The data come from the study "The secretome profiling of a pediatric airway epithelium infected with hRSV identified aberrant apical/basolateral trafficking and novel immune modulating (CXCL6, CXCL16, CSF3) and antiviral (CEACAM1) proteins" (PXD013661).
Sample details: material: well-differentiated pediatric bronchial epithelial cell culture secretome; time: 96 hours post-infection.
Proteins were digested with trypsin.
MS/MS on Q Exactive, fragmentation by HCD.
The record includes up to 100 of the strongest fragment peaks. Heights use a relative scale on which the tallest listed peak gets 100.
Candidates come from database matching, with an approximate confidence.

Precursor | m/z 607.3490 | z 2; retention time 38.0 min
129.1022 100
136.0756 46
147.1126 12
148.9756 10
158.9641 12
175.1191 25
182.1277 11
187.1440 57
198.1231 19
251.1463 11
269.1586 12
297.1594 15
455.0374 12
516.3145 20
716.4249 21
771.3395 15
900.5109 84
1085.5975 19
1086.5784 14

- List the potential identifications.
  KANPSSLVLER
Confidence: 99%

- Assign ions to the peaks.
  175.1191 = y1, 516.3145 = y4, 716.4249 = y6, 900.5109 = y8, 1085.5975 = y10, 182.1277 = b2-H2O, 297.1594 = b3-NH3